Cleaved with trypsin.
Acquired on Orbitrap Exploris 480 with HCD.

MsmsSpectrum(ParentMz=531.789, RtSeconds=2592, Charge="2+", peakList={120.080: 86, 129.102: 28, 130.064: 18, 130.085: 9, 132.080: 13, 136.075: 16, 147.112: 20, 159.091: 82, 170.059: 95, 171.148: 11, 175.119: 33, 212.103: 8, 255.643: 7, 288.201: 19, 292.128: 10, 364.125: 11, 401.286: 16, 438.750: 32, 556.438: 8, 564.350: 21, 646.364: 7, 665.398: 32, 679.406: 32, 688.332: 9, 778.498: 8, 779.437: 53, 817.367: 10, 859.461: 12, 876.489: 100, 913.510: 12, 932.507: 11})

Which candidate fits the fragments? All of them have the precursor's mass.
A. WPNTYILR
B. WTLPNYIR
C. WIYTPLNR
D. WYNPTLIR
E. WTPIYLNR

Result: A, WPNTYILR.

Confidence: 99%
What each peak is: y7+ 876.489 | immonium W 159.091 | y6+ 779.437 | y1+ 175.119 | y5+ 665.398 | y7++ 438.750 | y4+ 564.350 | y2+ 288.201 | immonium Y 136.075 | y3+ 401.286 | y7-NH3+ 859.461 | int(PN) 212.103